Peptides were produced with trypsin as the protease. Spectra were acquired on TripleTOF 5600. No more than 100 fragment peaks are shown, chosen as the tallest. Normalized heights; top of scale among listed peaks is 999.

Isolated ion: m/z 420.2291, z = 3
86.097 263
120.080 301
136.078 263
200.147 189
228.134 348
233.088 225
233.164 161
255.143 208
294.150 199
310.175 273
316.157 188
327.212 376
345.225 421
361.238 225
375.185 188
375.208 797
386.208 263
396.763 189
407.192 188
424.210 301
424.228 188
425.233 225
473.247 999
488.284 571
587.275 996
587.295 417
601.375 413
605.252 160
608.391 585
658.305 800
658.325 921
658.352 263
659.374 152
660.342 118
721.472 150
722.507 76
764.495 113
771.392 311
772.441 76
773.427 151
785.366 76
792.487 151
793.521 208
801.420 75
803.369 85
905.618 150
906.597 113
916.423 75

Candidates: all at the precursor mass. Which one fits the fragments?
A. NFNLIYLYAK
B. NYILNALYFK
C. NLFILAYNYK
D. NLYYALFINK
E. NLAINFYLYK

Option C. Ion types: b and y; matched: 0 for A, 0 for B, 10 for C, 1 for D and 3 for E.

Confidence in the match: firm
Peak labels: 86.097: imm(L/I), 120.080: imm(F), 136.078: imm(Y), 228.134: b2, 294.150: y4 2+, 310.175: y2, 375.208: b3, 386.208: y6 2+, 407.192: y3-NH3, 488.284: b4, 587.275: y4, 601.375: b5, 658.325: y5, 771.392: y6